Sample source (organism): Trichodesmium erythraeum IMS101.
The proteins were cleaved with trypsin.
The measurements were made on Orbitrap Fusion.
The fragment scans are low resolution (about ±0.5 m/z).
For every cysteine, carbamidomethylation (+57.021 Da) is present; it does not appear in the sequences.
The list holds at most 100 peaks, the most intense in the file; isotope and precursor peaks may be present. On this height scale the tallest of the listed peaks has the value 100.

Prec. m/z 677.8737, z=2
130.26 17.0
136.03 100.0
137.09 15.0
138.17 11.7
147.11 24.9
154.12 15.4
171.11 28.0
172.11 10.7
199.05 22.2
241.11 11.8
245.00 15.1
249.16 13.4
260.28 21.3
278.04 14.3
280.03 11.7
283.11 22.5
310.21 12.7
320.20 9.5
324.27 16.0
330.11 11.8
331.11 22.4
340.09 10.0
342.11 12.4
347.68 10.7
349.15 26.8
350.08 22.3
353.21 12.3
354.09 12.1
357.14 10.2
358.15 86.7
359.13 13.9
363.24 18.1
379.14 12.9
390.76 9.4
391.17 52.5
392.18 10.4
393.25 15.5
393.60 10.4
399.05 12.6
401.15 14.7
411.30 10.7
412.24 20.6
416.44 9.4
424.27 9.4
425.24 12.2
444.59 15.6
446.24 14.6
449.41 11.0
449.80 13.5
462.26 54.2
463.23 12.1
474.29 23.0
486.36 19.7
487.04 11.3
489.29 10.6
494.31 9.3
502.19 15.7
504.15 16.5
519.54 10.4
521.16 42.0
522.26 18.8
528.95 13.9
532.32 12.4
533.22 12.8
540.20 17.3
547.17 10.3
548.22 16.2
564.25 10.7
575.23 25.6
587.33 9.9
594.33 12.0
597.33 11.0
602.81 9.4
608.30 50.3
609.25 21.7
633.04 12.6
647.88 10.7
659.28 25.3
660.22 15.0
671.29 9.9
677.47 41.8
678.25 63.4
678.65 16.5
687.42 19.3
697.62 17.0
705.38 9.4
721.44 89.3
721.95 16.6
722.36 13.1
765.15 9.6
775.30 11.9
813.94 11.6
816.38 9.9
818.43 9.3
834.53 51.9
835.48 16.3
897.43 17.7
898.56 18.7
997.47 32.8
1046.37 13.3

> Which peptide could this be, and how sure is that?
(-17.03)-QVFYLLNYALK - near certain, 99%

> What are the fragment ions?
y1 at 147.11, y2 at 260.28, y4 at 494.31, y5 at 608.30, y6 at 721.44, y7 at 834.53, y8 at 997.47, b3 at 358.15, b4 at 521.16, b3-H2O at 340.09, b4-NH3 at 504.15, a3 at 330.11, immonium Y at 136.03, b3 isotope at 359.13, b4 isotope at 522.26, y5 isotope at 609.25, y7 isotope at 835.48

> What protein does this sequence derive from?
Sulfotransferase (Tery_3131, Q10ZR3), residues 54 to 64.

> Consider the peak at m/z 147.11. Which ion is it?
At m/z 147.11 the ion is y1, which denotes the last residue (K), charge 1+.